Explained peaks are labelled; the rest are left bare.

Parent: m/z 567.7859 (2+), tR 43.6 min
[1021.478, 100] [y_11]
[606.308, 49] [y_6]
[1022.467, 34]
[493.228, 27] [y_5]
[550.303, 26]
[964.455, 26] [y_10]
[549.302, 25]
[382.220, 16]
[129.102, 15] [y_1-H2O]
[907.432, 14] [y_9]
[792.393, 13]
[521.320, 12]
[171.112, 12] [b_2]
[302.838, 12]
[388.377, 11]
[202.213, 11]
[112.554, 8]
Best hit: IGGDSVISDSGK - highly likely
Modifications: none | Precursor mass error: +0.7 ppm | Intensity explained: 59% | Bonds covered: 5 of 11 | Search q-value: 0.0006 | Neutral mass: 1133.557 Da | Residues whose order the peaks leave open: D4-V6, S8-K12

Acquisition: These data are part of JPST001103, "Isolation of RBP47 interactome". Source species: Arabidopsis thaliana. Sample conditions: material: leaf; extract: anti-GFP immunoprecipitate, on-bead tryptic digest. Protease for the digest: trypsin. The measurements were made on LTQ Orbitrap.